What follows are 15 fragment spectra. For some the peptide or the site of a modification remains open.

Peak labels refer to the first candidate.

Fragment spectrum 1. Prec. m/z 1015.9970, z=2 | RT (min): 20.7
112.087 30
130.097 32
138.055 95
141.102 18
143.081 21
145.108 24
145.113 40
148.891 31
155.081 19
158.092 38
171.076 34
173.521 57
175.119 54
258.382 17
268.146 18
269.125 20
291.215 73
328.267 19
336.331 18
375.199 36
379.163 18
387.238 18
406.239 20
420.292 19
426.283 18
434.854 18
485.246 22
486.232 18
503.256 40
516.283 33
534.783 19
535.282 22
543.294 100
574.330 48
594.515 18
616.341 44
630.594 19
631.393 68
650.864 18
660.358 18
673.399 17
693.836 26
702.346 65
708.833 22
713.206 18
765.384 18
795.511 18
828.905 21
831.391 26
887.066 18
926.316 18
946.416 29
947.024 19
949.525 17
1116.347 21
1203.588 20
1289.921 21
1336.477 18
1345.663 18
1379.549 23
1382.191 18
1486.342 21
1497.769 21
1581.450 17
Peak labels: 175.12 = y1; 375.20 = y3; 503.26 = y4; 616.34 = y5; 543.29 = y9^2+; 387.24 = b2; 516.28 = b3; 702.35 = b4; 831.39 = b5; 946.42 = b6; 828.91 = b12^2+; 158.09 = y1-17; 485.25 = y4-18; 486.23 = y4-17; 534.78 = y9-17^2+; 112.09 = imm. R-17; 535.28 = y9-17^2+ isotope
Sequence: [iTRAQ4plex]-LEEE[Carbamidomethyl]EDRGQQLQAER [leaning, 70%]
Observed mass: 2029.979 Da

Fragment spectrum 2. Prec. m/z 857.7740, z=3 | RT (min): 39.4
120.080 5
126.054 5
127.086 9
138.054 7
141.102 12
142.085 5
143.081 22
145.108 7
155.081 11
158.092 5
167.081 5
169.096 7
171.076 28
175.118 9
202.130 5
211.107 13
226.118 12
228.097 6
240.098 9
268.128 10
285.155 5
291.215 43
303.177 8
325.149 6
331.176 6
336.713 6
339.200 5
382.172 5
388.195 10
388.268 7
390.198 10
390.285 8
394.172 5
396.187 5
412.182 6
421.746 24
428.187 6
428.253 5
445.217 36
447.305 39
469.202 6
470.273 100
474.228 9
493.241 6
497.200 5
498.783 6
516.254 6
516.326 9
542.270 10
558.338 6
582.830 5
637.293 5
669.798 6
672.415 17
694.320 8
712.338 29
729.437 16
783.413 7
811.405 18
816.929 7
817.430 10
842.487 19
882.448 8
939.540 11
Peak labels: 291.22 = y1; 390.29 = y2; 447.31 = y3; 672.42 = y5; 336.71 = y5^2+; 729.44 = y6; 842.49 = y7; 421.75 = y7^2+; 939.54 = y8; 470.27 = y8^2+; 498.78 = y9^2+; 582.83 = y11^2+; 816.93 = y17^2+; 202.13 = b1; 331.18 = b2; 388.20 = b3; 445.22 = b4; 542.27 = b5; 712.34 = b7; 811.41 = b8; 882.45 = b9; 558.34 = y4-17; 694.32 = b7-18; 303.18 = a2; 783.41 = a8; 127.09 = internal-GP-28; 141.10 = internal-PA-28; 143.08 = internal-P[Oxidation]G-28; 155.08 = internal-GP; 169.10 = internal-PA; 171.08 = internal-P[Oxidation]G; 211.11 = internal-PP[Oxidation]; 226.12 = internal-PQ; 228.10 = internal-P[Oxidation]GG; 268.13 = internal-GPP[Oxidation]; 285.16 = internal-QGV; 325.15 = internal-GGPP[Oxidation]; 396.19 = internal-P[Oxidation]GPQ; 412.18 = internal-PP[Oxidation]GGS; 469.20 = internal-PP[Oxidation]GGSG; 493.24 = internal-PP[Oxidation]GPQ; 145.11 = cleaved tag; 817.43 = y17^2+ isotope
Sequence: [iTRAQ4plex]-GEGGPP[Oxidation]GVAGPP[Oxidation]GGSGPAGPP[Oxidation]GPQGVK[iTRAQ4plex] [leaning, 70%] / [iTRAQ4plex]-GEGGPP[Oxidation]GVAGP[Oxidation]PGGSGPAGPP[Oxidation]GPQGVK[iTRAQ4plex] [doubtful, 5%]
Too few site-determining ions to place the modification firmly.
Observed mass: 2570.300 Da

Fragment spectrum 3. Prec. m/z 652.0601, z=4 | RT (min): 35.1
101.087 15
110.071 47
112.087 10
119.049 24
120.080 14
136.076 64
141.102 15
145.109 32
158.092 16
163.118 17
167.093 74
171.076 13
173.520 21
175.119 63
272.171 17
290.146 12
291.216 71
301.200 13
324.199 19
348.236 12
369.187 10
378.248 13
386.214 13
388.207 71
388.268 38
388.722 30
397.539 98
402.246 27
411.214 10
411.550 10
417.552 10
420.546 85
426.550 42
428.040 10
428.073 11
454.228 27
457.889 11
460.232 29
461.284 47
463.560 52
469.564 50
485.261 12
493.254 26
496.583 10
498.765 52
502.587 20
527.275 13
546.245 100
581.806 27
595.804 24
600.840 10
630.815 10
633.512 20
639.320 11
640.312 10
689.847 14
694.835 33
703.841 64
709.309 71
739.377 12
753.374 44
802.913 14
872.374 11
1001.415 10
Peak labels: 175.12 = y1; 272.17 = y2; 386.21 = y3; 546.25 = y4; 709.31 = y5; 872.37 = y6; 1001.42 = y7; 324.20 = b3^2+; 388.72 = b4^2+; 498.77 = b6^2+; 595.80 = b7^2+; 397.54 = b7^3+; 639.32 = b8^2+; 426.55 = b8^3+; 703.84 = b9^2+; 469.56 = b9^3+; 753.37 = b10^2+; 502.59 = b10^3+; 802.91 = b11^2+; 158.09 = y1-17; 369.19 = y3-17; 630.82 = b8-17^2+; 694.84 = b9-18^2+; 402.25 = internal-K[iTRAQ4plex]E; 110.07 = imm. H; 112.09 = imm. R-17; 136.08 = imm. Y; 145.11 = cleaved tag
Sequence: [iTRAQ4plex]-TK[iTRAQ4plex]EEYGH[Carbamidomethyl]SEVVEYYC[Carbamidomethyl]NPR [tentative, 60%] / [iTRAQ4plex]-TK[iTRAQ4plex]EE[Carbamidomethyl]YGHSEVVEYYC[Carbamidomethyl]NPR [doubtful, 5%]
Too few site-determining ions to place the modification firmly.
Observed mass: 2604.211 Da

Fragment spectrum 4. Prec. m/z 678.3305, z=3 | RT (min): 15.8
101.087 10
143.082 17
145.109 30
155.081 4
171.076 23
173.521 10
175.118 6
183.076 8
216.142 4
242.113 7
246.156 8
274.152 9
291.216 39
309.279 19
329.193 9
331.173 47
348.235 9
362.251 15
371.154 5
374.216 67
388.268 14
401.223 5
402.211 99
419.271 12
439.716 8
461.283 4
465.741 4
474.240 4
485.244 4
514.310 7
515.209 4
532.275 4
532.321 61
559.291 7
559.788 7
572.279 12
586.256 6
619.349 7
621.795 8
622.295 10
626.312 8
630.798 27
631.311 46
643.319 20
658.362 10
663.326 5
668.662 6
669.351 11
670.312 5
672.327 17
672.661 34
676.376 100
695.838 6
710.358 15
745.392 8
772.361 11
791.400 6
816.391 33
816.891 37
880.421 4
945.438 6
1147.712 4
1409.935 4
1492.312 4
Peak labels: 291.22 = y1; 362.25 = y2; 419.27 = y3; 532.32 = y4; 619.35 = y5; 676.38 = y6; 791.40 = y7; 559.29 = y10^2+; 631.31 = y12^2+; 695.84 = y13^2+; 816.39 = y16^2+; 880.42 = y18^2+; 274.15 = b1; 331.17 = b2; 402.21 = b3; 572.28 = b5; 643.32 = b6; 772.36 = b7; 621.80 = b12^2+; 514.31 = y4-18; 658.36 = y6-18; 465.74 = y8-17^2+; 246.16 = a1; 374.22 = a3; 672.33 = parent-18^3+; 672.66 = parent-17^3+; 143.08 = internal-P[Oxidation]G-28; 171.08 = internal-P[Oxidation]G; 242.11 = internal-GAP[Oxidation]; 371.15 = internal-P[Oxidation]GAE; 515.21 = internal-P[Oxidation]GAEGS; 586.26 = internal-P[Oxidation]GRDGS; 145.11 = cleaved tag; 559.79 = y10^2+ isotope; 622.30 = b12^2+ isotope; 816.89 = y16^2+ isotope
Sequence: [iTRAQ4plex]-EGAP[Oxidation]GAEGSP[Oxidation]GRDGSP[Oxidation]GAK[iTRAQ4plex] [leaning, 75%]
Observed mass: 2031.970 Da

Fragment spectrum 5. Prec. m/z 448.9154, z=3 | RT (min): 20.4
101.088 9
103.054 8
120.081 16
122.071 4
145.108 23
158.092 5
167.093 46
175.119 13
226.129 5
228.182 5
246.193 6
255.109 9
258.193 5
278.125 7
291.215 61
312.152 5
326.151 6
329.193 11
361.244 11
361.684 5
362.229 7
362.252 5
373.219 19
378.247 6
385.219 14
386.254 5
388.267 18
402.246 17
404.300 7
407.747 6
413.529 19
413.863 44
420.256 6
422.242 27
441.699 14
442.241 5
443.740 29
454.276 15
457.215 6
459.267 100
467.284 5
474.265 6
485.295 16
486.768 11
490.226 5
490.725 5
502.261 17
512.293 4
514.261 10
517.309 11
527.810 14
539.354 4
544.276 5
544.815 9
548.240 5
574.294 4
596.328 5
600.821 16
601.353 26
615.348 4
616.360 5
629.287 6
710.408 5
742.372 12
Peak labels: 291.22 = y1; 459.27 = y3; 574.29 = y4; 422.24 = y6^2+; 486.77 = y7^2+; 544.28 = y8^2+; 258.19 = b1; 373.22 = b2; 502.26 = b3; 615.35 = b4; 443.74 = b6^2+; 442.24 = y3-17; 474.27 = a3; 385.22 = internal-LRD; 514.26 = internal-DELR; 145.11 = cleaved tag
Sequence: [iTRAQ4plex]-LDELRDE[Dehydrated]GK[iTRAQ4plex] [leaning, 80%] / [iTRAQ4plex]-LDELRDGE[Dehydrated]K[iTRAQ4plex] [doubtful, 5%]
The peaks leave doubt about the order of one residue pair.
Observed mass: 1343.724 Da

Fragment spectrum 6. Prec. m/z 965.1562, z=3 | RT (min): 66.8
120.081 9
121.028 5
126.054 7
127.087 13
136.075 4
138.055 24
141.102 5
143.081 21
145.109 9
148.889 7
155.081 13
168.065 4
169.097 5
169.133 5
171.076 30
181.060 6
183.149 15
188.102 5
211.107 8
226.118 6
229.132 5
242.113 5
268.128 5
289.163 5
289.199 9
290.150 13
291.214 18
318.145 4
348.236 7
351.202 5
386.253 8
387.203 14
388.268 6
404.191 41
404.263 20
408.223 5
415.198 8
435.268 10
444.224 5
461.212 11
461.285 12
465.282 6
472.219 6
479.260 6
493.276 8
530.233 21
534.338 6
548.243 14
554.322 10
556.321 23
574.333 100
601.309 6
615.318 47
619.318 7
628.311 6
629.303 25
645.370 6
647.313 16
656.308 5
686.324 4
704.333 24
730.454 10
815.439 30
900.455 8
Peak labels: 291.21 = y1; 404.26 = y2; 461.29 = y3; 574.33 = y4; 645.37 = y5; 815.44 = y7; 408.22 = y7^2+; 615.32 = y11^2+; 289.16 = b2; 404.19 = b3; 461.21 = b4; 548.24 = b5; 647.31 = b6; 704.33 = b7; 900.46 = b9; 386.25 = y2-18; 556.32 = y4-18; 530.23 = b5-18; 629.30 = b6-18; 686.32 = b7-18; 619.32 = a6; 127.09 = internal-GP-28; 141.10 = internal-PA-28; 143.08 = internal-P[Oxidation]G-28; 155.08 = internal-GP; 169.10 = internal-PA; 171.08 = internal-P[Oxidation]G; 211.11 = internal-PP[Oxidation]; 226.12 = internal-GPA; 242.11 = internal-P[Oxidation]GA; 268.13 = internal-GPP[Oxidation]; 318.15 = internal-P[Oxidation]GF; 351.20 = internal-PVGP; 415.20 = internal-PP[Oxidation]GF; 479.26 = internal-PVGPAG; 493.28 = internal-PAGPIG; 120.08 = imm. F; 145.11 = cleaved tag
Sequence: [iTRAQ4plex]-GSDGSVGPVGPAGPIGSAGPP[Oxidation]GFP[Oxidation]GAP[Oxidation]GP[Oxidation]K[iTRAQ4plex] [doubtful, 35%]
Observed mass: 2892.447 Da

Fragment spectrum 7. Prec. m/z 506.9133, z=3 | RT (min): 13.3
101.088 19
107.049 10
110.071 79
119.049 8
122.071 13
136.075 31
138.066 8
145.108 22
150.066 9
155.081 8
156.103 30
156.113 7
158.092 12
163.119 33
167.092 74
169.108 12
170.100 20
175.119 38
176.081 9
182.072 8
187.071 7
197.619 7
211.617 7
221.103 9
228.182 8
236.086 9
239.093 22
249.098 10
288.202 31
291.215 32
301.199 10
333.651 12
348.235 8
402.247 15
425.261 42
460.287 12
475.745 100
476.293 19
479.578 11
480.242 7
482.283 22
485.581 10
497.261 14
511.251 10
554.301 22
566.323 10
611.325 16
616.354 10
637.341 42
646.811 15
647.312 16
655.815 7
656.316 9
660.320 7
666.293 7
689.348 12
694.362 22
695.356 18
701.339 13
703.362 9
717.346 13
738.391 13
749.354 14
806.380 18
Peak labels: 175.12 = y1; 288.20 = y2; 482.28 = y3; 611.33 = y4; 497.26 = b3; 660.32 = b4; 158.09 = y1-17; 694.36 = y5-64; 485.58 = parent-64^3+; 110.07 = imm. H; 136.08 = imm. Y; 145.11 = cleaved tag
Sequence: [iTRAQ4plex]-HTNYTM[Oxidation]EH[Carbamidomethyl]IR [doubtful, 30%] / [iTRAQ4plex]-H[Carbamidomethyl]TNYTM[Oxidation]EHIR [doubtful, 30%] / [iTRAQ4plex]-HTNYTM[Oxidation]E[Carbamidomethyl]HIR [doubtful, 5%]
Too few site-determining ions to place the modification firmly.
Observed mass: 1517.718 Da

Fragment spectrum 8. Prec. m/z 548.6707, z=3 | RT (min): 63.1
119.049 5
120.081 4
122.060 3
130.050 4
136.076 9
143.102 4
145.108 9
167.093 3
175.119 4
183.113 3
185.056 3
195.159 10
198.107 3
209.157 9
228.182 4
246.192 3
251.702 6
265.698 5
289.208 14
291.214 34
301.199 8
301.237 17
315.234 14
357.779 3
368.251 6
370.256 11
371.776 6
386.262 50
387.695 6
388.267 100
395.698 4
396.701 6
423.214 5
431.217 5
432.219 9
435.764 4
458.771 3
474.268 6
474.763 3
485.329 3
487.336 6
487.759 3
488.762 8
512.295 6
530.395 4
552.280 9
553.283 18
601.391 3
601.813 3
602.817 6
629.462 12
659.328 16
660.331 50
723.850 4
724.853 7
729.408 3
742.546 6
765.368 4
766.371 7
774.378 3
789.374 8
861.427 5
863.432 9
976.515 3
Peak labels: 175.12 = y1; 474.27 = y3; 660.33 = y5; 789.37 = y6; 209.16 = b1^2+; 530.40 = b2; 265.70 = b2^2+; 629.46 = b3; 315.23 = b3^2+; 742.55 = b4; 371.78 = b4^2+; 145.11 = cleaved tag
Sequence: [iTRAQ4plex]-K[iTRAQ4plex]LVILEGELE[Carbamidomethyl]R [leaning, 70%]
Observed mass: 1642.990 Da

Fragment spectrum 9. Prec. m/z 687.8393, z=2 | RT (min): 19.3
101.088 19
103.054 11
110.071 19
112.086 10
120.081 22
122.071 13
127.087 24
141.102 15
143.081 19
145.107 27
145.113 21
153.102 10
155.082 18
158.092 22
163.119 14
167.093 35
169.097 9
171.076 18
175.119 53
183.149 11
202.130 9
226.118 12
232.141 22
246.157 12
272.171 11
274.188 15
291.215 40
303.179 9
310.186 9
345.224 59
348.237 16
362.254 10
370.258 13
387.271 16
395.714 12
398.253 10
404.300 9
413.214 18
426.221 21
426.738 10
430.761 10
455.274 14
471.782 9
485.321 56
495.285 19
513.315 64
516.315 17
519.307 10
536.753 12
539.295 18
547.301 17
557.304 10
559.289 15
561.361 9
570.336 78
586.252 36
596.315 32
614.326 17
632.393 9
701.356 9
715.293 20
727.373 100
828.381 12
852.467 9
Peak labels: 175.12 = y1; 426.22 = y3; 586.25 = y4; 715.29 = y5; 828.38 = y6; 536.75 = y8^2+; 232.14 = b1; 303.18 = b2; 547.30 = b4; 158.09 = y1-17; 519.31 = a4; 110.07 = imm. H; 112.09 = imm. R-17; 120.08 = imm. F
Sequence: [iTRAQ4plex]-SAPFIEC[Carbamidomethyl]H[Carbamidomethyl]GR [leaning, 70%]
Observed mass: 1373.664 Da

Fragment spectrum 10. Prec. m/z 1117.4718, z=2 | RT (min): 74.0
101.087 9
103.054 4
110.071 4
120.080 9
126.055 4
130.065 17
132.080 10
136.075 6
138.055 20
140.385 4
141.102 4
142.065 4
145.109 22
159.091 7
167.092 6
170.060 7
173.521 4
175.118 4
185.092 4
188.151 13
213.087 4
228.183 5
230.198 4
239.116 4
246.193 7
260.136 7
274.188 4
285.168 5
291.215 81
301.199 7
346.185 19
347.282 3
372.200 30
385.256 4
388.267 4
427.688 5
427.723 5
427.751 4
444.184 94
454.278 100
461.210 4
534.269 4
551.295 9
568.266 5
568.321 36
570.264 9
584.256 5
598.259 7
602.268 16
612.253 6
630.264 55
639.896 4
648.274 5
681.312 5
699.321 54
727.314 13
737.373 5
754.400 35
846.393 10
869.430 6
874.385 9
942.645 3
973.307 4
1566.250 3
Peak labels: 291.22 = y1; 454.28 = y2; 568.32 = y3; 754.40 = y4; 869.43 = y5; 260.14 = b1; 444.18 = b3; 630.26 = b4; 727.31 = b5; 874.39 = b6; 274.19 = y1-17; 551.30 = y3-17; 737.37 = y4-17; 612.25 = b4-18; 602.27 = a4; 699.32 = a5; 846.39 = a6; 120.08 = imm. F; 136.08 = imm. Y; 159.09 = imm. W; 145.11 = cleaved tag
Sequence: [iTRAQ4plex]-DSD[Dehydrated]WPFC[Carbamidomethyl]SDEDWNYK[iTRAQ4plex] [tentative, 60%] / [iTRAQ4plex]-DS[Dehydrated]DWPFC[Carbamidomethyl]SDEDWNYK[iTRAQ4plex] [doubtful, 25%]
Too few site-determining ions to place the modification firmly.
Observed mass: 2232.929 Da

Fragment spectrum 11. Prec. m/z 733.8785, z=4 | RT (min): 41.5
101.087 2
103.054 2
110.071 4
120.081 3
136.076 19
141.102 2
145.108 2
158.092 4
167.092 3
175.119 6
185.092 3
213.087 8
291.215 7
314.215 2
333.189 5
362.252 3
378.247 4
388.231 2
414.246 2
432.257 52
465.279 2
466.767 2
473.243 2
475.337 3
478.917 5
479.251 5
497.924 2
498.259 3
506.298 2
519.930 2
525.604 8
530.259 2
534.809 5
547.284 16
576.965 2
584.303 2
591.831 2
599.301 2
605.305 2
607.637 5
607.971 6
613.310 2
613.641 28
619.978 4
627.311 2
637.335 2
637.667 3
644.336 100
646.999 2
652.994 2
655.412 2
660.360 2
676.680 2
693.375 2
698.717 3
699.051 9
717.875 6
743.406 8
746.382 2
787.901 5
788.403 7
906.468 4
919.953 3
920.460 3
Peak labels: 175.12 = y1; 333.19 = y3; 432.26 = y4; 547.28 = y5; 644.34 = y6; 743.41 = y7; 906.47 = y8; 655.41 = b3; 506.30 = b6^2+; 660.36 = b8^2+; 717.88 = b9^2+; 478.92 = b9^3+; 746.38 = b10^2+; 497.92 = b10^3+; 158.09 = y1-17; 414.25 = y4-18; 530.26 = y5-17; 627.31 = y6-17; 787.90 = b11-18^2+; 919.95 = b13-18^2+; 185.09 = internal-PD-28; 213.09 = internal-PD; 110.07 = imm. H; 136.08 = imm. Y; 145.11 = cleaved tag; 479.25 = b9^3+ isotope; 498.26 = b10^3+ isotope; 788.40 = b11-18^2+ isotope; 920.46 = b13-18^2+ isotope
Sequence: [iTRAQ4plex]-K[iTRAQ4plex]THIQDNH[Carbamidomethyl]DGTYTVAYVPDVTGR [doubtful, 15%] / [iTRAQ4plex]-K[iTRAQ4plex]THIQD[Carbamidomethyl]NHDGTYTVAYVPDVTGR [doubtful, 10%] / [iTRAQ4plex]-K[iTRAQ4plex]TH[Carbamidomethyl]IQDNHDGTYTVAYVPDVTGR [doubtful, 10%]
Too few site-determining ions to place the modification firmly.
Observed mass: 2931.485 Da

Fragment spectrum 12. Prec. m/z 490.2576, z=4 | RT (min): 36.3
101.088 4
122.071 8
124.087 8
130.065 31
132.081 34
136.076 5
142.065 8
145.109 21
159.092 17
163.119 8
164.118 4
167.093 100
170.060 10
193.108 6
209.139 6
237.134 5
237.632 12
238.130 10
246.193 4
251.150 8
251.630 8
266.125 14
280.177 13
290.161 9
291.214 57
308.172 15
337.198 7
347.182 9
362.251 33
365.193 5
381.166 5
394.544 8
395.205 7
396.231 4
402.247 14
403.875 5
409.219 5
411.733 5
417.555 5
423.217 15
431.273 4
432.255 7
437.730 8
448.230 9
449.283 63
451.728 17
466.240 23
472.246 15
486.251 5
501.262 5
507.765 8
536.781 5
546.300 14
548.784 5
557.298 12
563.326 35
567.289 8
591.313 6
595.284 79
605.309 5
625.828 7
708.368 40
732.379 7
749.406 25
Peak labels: 291.21 = y1; 362.25 = y2; 449.28 = y3; 563.33 = y4; 749.41 = y5; 472.25 = y6^2+; 507.77 = y7^2+; 557.30 = y8^2+; 625.83 = y9^2+; 417.56 = y9^3+; 308.17 = b1; 395.21 = b2; 466.24 = b3; 595.28 = b4; 708.37 = b5; 423.22 = b6^2+; 605.31 = b9^2+; 403.88 = b9^3+; 431.27 = y3-18; 432.26 = y3-17; 546.30 = y4-17; 732.38 = y5-17; 548.78 = y8-17^2+; 448.23 = b3-18; 280.18 = a1; 567.29 = a4; 209.14 = internal-HV-28; 237.13 = internal-HV; 238.13 = internal-AH[Carbamidomethyl]-28; 251.15 = internal-LH; 266.13 = internal-AH[Carbamidomethyl]; 365.19 = internal-VAH[Carbamidomethyl]; 381.17 = internal-H[Carbamidomethyl]W; 136.08 = imm. Y; 159.09 = imm. W; 145.11 = cleaved tag
Sequence: [iTRAQ4plex]-YSAELHVAH[Carbamidomethyl]WNSAK[iTRAQ4plex] [leaning, 70%]
Observed mass: 1957.001 Da

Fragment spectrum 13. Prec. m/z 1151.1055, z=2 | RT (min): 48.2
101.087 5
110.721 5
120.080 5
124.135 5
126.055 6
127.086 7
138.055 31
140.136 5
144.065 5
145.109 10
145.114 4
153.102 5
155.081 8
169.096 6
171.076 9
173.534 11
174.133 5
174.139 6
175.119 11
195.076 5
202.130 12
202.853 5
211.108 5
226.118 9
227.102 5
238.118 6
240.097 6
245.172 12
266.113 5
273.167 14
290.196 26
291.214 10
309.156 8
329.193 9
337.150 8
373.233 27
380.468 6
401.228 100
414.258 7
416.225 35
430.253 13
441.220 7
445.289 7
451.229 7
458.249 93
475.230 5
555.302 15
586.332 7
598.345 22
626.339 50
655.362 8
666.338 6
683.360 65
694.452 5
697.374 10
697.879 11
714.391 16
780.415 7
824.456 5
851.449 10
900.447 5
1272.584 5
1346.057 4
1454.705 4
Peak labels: 175.12 = y1; 329.19 = y3; 416.23 = y4; 586.33 = y6; 714.39 = y7; 900.45 = y9; 697.37 = y14^2+; 202.13 = b1; 273.17 = b2; 401.23 = b3; 458.25 = b4; 555.30 = b5; 626.34 = b6; 683.36 = b7; 780.42 = b8; 851.45 = b9; 441.22 = b4-17; 666.34 = b7-17; 174.13 = a1; 245.17 = a2; 373.23 = a3; 430.25 = a4; 598.35 = a6; 655.36 = a7; 127.09 = internal-GP-28; 155.08 = internal-GP; 169.10 = internal-PA; 171.08 = internal-P[Oxidation]G; 211.11 = internal-PP[Oxidation]; 226.12 = internal-GPA; 451.23 = internal-PAGPAG; 145.11 = cleaved tag; 697.88 = y14^2+ isotope
Sequence: [iTRAQ4plex]-GAQGPAGPAGPP[Oxidation]GLIGEQGISGPR [leaning, 70%]
Observed mass: 2300.196 Da

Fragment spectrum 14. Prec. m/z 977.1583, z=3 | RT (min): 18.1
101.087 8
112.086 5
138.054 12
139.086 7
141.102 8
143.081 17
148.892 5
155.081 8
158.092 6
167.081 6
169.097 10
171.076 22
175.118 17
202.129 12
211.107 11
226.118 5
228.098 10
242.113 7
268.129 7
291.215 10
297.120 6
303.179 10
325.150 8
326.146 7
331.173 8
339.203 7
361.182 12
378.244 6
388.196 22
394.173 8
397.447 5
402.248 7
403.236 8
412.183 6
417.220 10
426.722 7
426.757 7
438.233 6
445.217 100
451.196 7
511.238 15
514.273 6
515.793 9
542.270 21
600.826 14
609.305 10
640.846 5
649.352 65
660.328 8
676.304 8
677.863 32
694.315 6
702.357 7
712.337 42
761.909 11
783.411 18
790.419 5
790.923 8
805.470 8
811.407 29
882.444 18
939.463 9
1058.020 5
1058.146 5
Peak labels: no ion series assigned
Sequence: no peptide assigned
Observed mass: 2928.453 Da

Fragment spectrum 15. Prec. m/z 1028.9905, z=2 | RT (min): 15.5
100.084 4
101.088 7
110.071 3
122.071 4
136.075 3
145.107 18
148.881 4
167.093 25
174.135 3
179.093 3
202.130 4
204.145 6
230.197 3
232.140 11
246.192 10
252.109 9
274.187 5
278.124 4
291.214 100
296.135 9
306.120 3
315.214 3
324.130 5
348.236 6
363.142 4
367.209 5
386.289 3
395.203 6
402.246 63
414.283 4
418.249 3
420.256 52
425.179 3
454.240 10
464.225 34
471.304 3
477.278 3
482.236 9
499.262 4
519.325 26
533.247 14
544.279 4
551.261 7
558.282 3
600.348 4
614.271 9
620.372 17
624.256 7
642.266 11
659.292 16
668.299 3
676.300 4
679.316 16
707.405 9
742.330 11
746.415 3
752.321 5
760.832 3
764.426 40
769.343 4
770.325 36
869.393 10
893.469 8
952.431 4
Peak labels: 291.21 = y1; 420.26 = y2; 519.33 = y3; 620.37 = y4; 707.41 = y5; 764.43 = y6; 893.47 = y7; 544.28 = y8^2+; 232.14 = b1; 395.20 = b2; 482.24 = b3; 642.27 = b4; 770.33 = b5; 869.39 = b6; 274.19 = y1-17; 402.25 = y2-18; 746.42 = y6-18; 464.23 = b3-18; 624.26 = b4-18; 752.32 = b5-18; 952.43 = b7-18; 760.83 = b12-18^2+; 204.15 = a1; 367.21 = a2; 454.24 = a3; 614.27 = a4; 742.33 = a5; 278.12 = internal-TH[Carbamidomethyl]-18; 296.14 = internal-TH[Carbamidomethyl]; 306.12 = internal-H[Carbamidomethyl]E-18; 324.13 = internal-H[Carbamidomethyl]E; 425.18 = internal-TH[Carbamidomethyl]E; 110.07 = imm. H; 136.08 = imm. Y; 145.11 = cleaved tag
Sequence: [iTRAQ4plex]-SYSC[Carbamidomethyl]QVTH[Carbamidomethyl]EGSTVEK[iTRAQ4plex] [leaning, 75%]
Observed mass: 2055.966 Da

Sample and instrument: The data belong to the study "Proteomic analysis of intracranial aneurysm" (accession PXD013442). Sample organism: Homo sapiens. Experimental condition: material: brain vessel tissue; groups in itraq mix: control and three intracranial aneurysm subgroups (pooled). Protease for the digest: trypsin. Instrument: LTQ Orbitrap, HCD.